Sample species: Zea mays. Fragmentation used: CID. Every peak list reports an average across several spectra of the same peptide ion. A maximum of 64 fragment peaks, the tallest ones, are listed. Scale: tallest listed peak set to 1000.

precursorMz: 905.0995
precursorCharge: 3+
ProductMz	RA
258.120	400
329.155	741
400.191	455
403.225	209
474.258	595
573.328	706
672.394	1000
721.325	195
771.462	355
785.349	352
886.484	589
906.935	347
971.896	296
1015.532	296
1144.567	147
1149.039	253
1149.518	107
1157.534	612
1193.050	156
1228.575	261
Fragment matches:
- y3 +EVR, 403.23
- y4 +A, 474.26
- y5 +V, 573.33
- y6 +V, 672.39
- y7 +V, 771.46
- y8 +D, 886.48
- y9 +E, 1015.53
- y10 +E, 1144.57
- y20++, 1157.53
- y21++ +A, 1193.05
- y22++ +A, 1228.58
- b2 +AW, 258.12
- b3 +A, 329.16
- b4 +A, 400.19
- b14++, 785.35
- b17++ +EED, 971.90
Assignment: AWAAPVAKEEEEEEEEDVVVAEVR (good)
Modified residues: none | Share of listed intensity explained: 89% | Cleavages seen: 11 of 23